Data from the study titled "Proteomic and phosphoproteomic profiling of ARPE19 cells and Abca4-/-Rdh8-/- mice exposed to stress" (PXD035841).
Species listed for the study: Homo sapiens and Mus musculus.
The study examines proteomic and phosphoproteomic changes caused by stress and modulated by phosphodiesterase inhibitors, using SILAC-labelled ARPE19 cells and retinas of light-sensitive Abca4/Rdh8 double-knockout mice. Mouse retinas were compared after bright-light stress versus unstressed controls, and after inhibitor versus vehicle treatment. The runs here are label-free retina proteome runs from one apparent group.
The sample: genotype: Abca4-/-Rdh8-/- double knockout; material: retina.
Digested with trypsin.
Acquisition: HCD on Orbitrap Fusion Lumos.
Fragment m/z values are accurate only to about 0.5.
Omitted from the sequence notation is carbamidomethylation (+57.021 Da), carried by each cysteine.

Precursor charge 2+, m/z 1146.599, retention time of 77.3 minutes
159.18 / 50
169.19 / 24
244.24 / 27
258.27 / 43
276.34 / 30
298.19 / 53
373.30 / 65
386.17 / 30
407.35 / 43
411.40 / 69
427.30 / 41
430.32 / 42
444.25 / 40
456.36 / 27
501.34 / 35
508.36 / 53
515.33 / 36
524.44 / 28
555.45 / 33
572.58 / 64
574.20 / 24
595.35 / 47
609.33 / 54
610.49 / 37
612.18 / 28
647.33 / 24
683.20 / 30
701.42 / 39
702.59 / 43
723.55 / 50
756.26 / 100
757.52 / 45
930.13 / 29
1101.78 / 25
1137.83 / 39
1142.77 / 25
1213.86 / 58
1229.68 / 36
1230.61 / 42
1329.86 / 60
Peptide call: PAELLAQEAGVALVPWGCPGTR
Confidence in the match: 99%
Modifications: only the fixed ones
Elemental formula: C102H162N28O30S
Theoretical neutral mass: 2291.1732 Da
Explained intensity: 32%
Protein: Retinal guanylyl cyclase 1 (Gucy2e, P52785)
Protein's organism: Mus musculus
Neutral mass: 2291.183 Da
Order taken from the database: P1-A2, E8-V11, L13-W16, G17-C18, P19-G20, T21-R22
Peaks accounted for: 159.18 -> immonium W; 169.19 -> b2; 276.34 -> y2; 298.19 -> b3; 411.40 -> b4; 430.32 -> y4; 524.44 -> b5; 595.35 -> b6; 647.33 -> y6; 723.55 -> b7; 1137.83 -> prec-H2O^2; 1142.77 -> y10; 1213.86 -> y11